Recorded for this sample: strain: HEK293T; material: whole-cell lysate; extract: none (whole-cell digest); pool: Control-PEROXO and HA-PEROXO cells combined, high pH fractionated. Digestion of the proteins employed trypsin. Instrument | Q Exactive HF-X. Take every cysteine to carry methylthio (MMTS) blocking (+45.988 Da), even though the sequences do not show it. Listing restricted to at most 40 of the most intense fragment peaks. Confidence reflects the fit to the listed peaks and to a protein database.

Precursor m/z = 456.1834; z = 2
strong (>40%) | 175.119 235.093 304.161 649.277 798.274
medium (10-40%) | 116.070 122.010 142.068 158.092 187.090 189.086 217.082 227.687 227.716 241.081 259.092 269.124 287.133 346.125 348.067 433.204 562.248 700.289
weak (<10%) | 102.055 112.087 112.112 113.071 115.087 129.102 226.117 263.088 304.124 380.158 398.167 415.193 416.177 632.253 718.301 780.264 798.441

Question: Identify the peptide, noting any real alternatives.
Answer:
- ICSEEER (prob. 99%)

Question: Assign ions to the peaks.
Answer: 102.055 imm E, 112.087 imm R-17, 158.092 y1-17, 175.119 y1, 189.086 int. SE-28, 217.082 int. SE, 235.093 a2, 241.081 int. EE-18, 259.092 int. EE, 263.088 b2, 287.133 y2-17, 304.161 y2, 346.125 int. SEE, 415.193 y3-18, 416.177 y3-17, 433.204 y3, 562.248 y4, 632.253 y5-17, 649.277 y5, 780.264 y6-18, 798.274 y6

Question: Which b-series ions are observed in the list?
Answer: b2.

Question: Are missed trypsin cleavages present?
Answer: No.

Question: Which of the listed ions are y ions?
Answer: y1, y2, y3, y4, y5 and y6.